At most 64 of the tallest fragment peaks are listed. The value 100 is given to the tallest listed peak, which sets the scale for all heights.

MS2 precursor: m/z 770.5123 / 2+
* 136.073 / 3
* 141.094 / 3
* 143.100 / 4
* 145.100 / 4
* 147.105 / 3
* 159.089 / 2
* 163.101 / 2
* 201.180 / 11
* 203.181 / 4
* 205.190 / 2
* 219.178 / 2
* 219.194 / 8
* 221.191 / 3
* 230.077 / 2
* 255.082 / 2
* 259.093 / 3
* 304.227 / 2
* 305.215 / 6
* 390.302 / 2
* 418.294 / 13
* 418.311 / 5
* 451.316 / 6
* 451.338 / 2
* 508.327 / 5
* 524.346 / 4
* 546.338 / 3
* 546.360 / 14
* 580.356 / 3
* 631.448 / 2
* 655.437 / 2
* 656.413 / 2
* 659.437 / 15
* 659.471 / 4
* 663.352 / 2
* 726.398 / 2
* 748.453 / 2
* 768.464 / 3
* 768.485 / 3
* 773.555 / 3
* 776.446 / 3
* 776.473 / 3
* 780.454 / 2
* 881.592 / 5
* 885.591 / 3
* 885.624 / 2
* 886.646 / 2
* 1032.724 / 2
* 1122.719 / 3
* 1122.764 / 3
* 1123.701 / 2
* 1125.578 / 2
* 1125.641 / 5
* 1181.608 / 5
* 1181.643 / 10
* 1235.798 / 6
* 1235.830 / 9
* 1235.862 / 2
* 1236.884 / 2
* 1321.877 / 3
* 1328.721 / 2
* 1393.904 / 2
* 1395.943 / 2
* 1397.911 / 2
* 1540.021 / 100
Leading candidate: [iTRAQ8plex]-LQLILFGK[iTRAQ8plex]
Estimated probability: 60%
Next best: [iTRAQ8plex]-LQLLLFGK[iTRAQ8plex], probability 40%
Mass alone cannot separate the I and L versions.
Neutral mass: 1539.010 Da
Marked peaks, taking the likeliest candidate:
* 659.437 = b3
* 546.360 = b2
* 418.294 = b1
* 451.316 = y1
* 881.592 = y5
* 768.485 = y4
* 1122.719 = y7
* 885.624 = b5
* 631.448 = a3
* 390.302 = a1

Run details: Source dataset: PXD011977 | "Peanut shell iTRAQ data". The sample material stems from Arachis hypogaea. Conditions of this sample: run type: fraction series; material: shell; extract: high-pH reversed-phase peptide fraction; itraq channels: mixed treatment conditions. For digestion, trypsin was used. Instrument for these spectra: TripleTOF 5600.